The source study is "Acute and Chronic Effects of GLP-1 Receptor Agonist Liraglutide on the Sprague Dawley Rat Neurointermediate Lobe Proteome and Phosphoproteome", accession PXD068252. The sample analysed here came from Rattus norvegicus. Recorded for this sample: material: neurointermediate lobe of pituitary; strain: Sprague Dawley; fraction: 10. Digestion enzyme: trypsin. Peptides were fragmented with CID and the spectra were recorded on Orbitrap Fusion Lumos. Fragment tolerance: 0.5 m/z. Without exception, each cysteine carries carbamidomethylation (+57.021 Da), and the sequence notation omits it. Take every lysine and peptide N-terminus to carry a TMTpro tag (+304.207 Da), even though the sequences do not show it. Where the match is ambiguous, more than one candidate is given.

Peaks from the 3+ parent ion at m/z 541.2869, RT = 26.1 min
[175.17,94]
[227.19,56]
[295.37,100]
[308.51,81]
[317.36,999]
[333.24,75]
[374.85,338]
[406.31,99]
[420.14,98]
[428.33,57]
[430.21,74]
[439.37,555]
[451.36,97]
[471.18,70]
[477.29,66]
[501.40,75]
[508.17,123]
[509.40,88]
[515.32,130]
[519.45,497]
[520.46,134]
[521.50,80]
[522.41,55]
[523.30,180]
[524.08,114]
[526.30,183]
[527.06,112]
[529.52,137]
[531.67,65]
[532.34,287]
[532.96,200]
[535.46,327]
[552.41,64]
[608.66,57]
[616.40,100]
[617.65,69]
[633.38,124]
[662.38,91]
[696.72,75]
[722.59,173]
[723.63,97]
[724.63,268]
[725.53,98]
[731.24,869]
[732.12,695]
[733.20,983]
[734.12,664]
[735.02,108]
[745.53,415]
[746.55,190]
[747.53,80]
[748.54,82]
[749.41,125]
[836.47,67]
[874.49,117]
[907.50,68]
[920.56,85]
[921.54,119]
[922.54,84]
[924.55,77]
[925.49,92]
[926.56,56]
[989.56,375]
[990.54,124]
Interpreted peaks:
y1: 175.17
y5²⁺: 317.36
y6²⁺: 374.85
b1: 406.31
y3-NH3: 428.33
y7-H2O²⁺: 430.21
y7²⁺: 439.37
b2-H2O: 501.40
y4-NH3: 515.32
b2: 519.45
b2 isotope: 520.46
y4: 532.34
p-H2O³⁺: 535.46
y9²⁺: 552.41
b3: 616.40
y5: 633.38
b10²⁺: 724.63
b4: 745.53
b4 isotope: 746.55
y6: 748.54
b5: 874.49
b6: 989.56
b6 isotope: 990.54
Top candidate: TLPEEDTSNRR
Confidence in the match: confident, 99%
Mass error: -0.2 ppm
Backbone bonds with an ion: 8 of 10
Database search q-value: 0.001
Protein: F-box only protein 6 (Fbxo6, Q923V4)
Taxon: Rattus norvegicus
Measured neutral mass: 1620.839 Da
Residues whose order the peaks leave open: S8-R10